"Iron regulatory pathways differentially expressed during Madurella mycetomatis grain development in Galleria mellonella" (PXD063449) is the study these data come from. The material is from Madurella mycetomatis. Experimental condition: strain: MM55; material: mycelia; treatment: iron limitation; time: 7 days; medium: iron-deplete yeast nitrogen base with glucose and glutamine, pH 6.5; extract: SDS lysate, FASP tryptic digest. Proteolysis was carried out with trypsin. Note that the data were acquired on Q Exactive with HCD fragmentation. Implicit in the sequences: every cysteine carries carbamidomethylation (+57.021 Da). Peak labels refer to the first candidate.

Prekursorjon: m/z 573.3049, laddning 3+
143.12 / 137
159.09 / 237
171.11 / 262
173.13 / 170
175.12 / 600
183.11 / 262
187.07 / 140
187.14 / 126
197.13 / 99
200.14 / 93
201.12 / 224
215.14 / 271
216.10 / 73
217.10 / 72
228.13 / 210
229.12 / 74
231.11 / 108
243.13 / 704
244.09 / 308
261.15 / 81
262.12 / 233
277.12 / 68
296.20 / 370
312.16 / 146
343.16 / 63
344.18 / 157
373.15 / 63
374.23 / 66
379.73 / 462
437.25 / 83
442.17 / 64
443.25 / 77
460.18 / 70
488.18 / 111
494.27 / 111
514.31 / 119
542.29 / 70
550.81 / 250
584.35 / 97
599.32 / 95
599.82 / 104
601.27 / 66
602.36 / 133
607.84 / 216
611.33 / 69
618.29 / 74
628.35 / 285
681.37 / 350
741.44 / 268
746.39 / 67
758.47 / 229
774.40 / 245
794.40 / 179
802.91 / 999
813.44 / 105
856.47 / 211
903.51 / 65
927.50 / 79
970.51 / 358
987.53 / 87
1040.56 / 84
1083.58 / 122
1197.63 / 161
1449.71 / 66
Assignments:
ion	m/z
y1 +R	175.12
y6	758.47
y6^2	379.73
y7^2 +D	437.25
y8 +N	987.53
y8^2	494.27
y9^2 +L	550.81
y10^2 +N	607.84
y11^2 +F	681.37
y13^2 +GE	774.40
y14^2 +G	802.91
b2 +IG	171.11
b3 +G	228.13
b6 +EFN	618.29
y4-17	514.31
y5-17	628.35
y6-17	741.44
y7-17	856.47
y8-17	970.51
y9-17	1083.58
y9-17^2	542.29
y10-17	1197.63
y10-17^2	599.32
y14-17^2	794.40
b6-17	601.27
a2	143.12
a3	200.14
internal-SL-28	173.13
internal-SL-18	183.11
internal-GE	187.07
internal-SL	201.12
internal-DL	229.12
internal-GGE	244.09
internal-FN	262.12
internal-EF	277.12
internal-LND	343.16
y10-17^2 M+1	599.82
Candidate peptides: {"IGGEFNLNDLNSLRR": "confident, 99%"}
PTMs: none | Elemental formula: C73H120N24O24 | Monoisotopic mass: 1716.8907 Da | Matched intensity: 69% | Cleavages seen: 10 of 14 | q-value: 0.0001 | Protein: Protein ecm33 (MMYC01_201119, A0A175WE26) | Position in protein: 90-104 | Taxon: Madurella mycetomatis | Stretches of unproven order: L10-R14